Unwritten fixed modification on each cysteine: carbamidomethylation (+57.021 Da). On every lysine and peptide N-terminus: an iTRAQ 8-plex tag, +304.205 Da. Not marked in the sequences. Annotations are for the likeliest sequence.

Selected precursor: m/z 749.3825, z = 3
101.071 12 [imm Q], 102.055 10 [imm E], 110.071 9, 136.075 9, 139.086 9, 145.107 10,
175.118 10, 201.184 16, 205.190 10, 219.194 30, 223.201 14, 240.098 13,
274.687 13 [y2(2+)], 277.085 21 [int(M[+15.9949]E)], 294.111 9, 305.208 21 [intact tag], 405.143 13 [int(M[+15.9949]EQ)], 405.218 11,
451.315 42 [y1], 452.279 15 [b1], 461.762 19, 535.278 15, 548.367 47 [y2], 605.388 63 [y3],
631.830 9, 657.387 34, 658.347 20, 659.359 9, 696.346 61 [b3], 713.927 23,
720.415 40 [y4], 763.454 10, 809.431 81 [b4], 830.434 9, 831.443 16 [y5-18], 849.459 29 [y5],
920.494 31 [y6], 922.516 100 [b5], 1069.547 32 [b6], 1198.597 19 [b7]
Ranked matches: {"FEDLLM[+15.9949]EQAEDGPK": "firm, 99%"}
PTMs: oxidation on M6; Precursor error: -6.3 ppm; Explained intensity: 69%; Bond coverage: 12 of 13; Source protein: Uncharacterized protein (PTTT1_LOCUS4329, A0A8J9X2Z6); Residues: 108-121; Stretches of unproven order: E2-D3

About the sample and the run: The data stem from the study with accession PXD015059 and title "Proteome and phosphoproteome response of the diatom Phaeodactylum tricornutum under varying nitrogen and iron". Source species: Phaeodactylum tricornutum. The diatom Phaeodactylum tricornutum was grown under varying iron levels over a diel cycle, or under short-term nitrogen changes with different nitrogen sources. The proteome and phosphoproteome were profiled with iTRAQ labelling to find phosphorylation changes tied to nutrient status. Sample conditions: material: cells. Protease: trypsin. The mass spectrometer was LTQ Orbitrap Velos.